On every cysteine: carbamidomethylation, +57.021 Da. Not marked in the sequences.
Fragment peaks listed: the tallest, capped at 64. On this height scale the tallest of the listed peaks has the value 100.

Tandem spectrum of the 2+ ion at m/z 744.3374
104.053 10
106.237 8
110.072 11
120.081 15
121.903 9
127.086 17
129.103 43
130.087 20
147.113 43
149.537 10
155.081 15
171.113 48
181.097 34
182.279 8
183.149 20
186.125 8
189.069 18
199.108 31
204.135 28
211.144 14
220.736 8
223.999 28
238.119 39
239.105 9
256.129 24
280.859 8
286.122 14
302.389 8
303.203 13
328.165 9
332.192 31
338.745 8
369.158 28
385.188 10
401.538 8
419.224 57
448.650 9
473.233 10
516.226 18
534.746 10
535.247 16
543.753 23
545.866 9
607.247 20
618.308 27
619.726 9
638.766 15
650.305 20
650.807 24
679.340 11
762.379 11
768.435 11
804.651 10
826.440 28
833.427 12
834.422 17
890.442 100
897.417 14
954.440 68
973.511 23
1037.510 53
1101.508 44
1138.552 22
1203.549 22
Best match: MGPTFGAM[Oxidation]M[Oxidation]ISGQK (80%); alternatively MGPTFGAM[Oxidation]M[Oxidation]LSGQK (15%)
Precursor neutral mass: 1486.660 Da
Fragment matches (best match): y9-CH4SO at 890.442; y9 at 954.440; y4 at 419.224; y10-CH4SO at 1037.510; y10 at 1101.508; y1-H2O at 129.103; y1 at 147.113; internal GPT-H2O at 238.119; y3 at 332.192; b4-H2O at 369.158; y12-CH4SO++ at 618.308; internal GPT at 256.129; y12++ isotope at 650.807; y11-CH4SO at 1138.552; y1-NH3 at 130.087; y12++ at 650.305; b5-H2O at 516.226; b2 at 189.069; imm. F at 120.081; y8 at 897.417; b3 at 286.122; y7-CH4SO at 762.379; y6 at 679.340; imm. M at 104.053

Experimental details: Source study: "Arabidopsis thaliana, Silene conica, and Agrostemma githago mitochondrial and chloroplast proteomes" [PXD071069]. Percoll-gradient chloroplasts from rosette leaves; lysis with PreOmics iST buffer, S-trap trypsin digestion; nanoLC (EASY-nLC 1200, Aurora 25 cm C18, 160 min gradient) on Q Exactive HF, positive ESI, data-dependent top-12 MS/MS; label-free quantification. Sample conditions: organism: Arabidopsis thaliana; strain: Col-0; material: purified chloroplasts from rosette leaves; time: about 9 weeks after sowing; medium: potting mix, short day (10 h light); extract: PreOmics iST lysis, S-trap tryptic digest. Peptides were produced with trypsin as the protease. Acquisition: HCD on Q Exactive HF.